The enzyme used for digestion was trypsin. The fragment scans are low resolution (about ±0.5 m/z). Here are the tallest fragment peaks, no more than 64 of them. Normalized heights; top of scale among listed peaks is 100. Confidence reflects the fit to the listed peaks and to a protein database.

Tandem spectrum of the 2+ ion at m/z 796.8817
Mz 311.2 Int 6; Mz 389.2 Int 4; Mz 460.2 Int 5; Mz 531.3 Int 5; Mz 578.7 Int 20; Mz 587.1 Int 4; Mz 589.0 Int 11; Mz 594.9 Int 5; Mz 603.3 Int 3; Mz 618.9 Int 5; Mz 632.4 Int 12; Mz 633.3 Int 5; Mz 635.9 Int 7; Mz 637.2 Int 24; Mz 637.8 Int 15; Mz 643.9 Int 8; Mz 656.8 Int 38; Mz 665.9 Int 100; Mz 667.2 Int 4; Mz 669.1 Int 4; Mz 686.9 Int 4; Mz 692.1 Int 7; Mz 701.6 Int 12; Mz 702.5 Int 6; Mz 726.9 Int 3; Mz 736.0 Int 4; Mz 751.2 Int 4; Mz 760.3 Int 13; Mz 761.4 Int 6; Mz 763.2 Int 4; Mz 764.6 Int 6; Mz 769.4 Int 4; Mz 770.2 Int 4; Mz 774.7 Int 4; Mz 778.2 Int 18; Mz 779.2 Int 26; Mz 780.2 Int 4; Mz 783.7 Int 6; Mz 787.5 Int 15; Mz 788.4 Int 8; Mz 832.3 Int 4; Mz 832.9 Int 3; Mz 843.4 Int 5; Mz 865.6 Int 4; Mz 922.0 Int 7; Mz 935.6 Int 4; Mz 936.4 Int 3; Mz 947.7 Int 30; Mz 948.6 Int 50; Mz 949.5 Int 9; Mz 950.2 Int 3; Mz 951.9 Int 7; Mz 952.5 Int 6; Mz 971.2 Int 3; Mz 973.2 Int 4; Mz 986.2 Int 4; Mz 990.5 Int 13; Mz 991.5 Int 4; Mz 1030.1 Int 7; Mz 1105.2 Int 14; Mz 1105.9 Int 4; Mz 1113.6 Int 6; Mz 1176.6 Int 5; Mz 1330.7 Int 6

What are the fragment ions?
460.2 = y4, 531.3 = y5 +A, 760.3 = y7 +TQ, 990.5 = y9 +DD, 589.0 = y11^2 +GE, 637.2 = y12^2 +P, 1330.7 = y13 +G, 665.9 = y13^2, 603.3 = b6, 656.8 = y13-H2O^2, 787.5 = precursor-H2O^2, 761.4 = y7 isotope, 991.5 = y9 isotope

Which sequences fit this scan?
1. YVGPGEDDTQAATIR (prob. 99%)

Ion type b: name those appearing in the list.
b6.